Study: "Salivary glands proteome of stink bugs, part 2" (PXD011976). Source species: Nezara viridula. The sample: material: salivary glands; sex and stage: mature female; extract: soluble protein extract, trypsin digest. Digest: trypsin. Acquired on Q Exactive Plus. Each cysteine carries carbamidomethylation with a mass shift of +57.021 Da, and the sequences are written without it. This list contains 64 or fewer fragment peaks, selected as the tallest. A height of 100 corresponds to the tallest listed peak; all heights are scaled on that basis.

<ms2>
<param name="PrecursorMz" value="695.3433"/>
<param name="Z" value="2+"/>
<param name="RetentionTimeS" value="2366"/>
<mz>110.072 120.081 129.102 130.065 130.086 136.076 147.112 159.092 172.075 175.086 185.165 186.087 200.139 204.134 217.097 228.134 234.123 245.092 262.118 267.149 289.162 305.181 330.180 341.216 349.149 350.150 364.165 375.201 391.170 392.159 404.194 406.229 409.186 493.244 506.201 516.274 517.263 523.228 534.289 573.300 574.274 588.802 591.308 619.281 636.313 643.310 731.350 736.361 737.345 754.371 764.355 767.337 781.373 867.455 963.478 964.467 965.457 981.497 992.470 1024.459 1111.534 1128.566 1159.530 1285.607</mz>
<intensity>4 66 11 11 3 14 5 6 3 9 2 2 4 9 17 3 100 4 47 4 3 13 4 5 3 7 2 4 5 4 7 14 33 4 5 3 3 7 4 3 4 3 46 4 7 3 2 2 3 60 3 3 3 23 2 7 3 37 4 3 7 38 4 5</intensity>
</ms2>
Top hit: NFFNLYGQTTGK, probability 99%
Modified residues: none
Chemical formula: C64H92N16O19
Theoretical neutral mass: 1388.6725 Da
Precursor mass error: -0.3 ppm
Bond coverage: 10 of 11
Neutral mass: 1388.672 Da
Marked peaks:
| m/z | ion |
|---|---|
| 120.081 | immonium F |
| 129.102 | y1-H2O |
| 130.086 | y1-NH3 |
| 136.076 | immonium Y |
| 147.112 | y1 |
| 186.087 | internal-GQ |
| 200.139 | internal-NL-CO |
| 204.134 | y2 |
| 228.134 | internal-NL |
| 234.123 | a2 |
| 245.092 | b2-NH3 |
| 262.118 | b2 |
| 305.181 | y3 |
| 349.149 | internal-YGQ |
| 375.201 | internal-FNL |
| 392.159 | b3-NH3 |
| 406.229 | y4 |
| 409.186 | b3 |
| 506.201 | b4-NH3 |
| 516.274 | y5-H2O |
| 517.263 | y5-NH3 |
| 523.228 | b4 |
| 534.289 | y5 |
| 573.300 | y6-H2O |
| 591.308 | y6 |
| 619.281 | b5-NH3 |
| 636.313 | b5 |
| 736.361 | y7-H2O |
| 737.345 | y7-NH3 |
| 754.371 | y7 |
| 867.455 | y8 |
| 963.478 | y9-H2O |
| 964.467 | y9-NH3 |
| 981.497 | y9 |
| 1111.534 | y10-NH3 |
| 1128.566 | y10 |